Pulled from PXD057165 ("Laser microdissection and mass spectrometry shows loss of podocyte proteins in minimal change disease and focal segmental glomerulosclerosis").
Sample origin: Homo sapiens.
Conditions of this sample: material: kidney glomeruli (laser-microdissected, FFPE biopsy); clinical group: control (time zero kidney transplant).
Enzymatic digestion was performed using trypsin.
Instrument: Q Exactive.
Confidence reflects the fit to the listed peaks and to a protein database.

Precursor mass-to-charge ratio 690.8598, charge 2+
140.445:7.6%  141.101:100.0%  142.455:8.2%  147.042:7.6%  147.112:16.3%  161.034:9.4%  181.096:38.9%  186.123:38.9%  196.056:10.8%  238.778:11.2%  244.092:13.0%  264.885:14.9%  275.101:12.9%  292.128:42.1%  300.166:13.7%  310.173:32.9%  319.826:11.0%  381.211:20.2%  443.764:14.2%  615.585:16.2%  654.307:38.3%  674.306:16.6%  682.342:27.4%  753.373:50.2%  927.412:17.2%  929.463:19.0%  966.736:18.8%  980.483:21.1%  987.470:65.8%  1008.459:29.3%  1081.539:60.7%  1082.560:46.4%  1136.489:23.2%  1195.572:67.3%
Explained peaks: 147.112 y1; 310.173 y2; 381.211 y3; 654.307 y6; 753.373 y7; 1081.539 y10; 186.123 b1; 300.166 b2; 929.463 b8; 682.342 precursor-NH3 2+
Shortlist:
  [Carbamidomethyl]-KNTQVVSDAAYK (0.70)
  K[Carbamidomethyl]NTQVVSDAAYK (0.20)
Organism: Homo sapiens
Precursor neutral mass: 1379.705 Da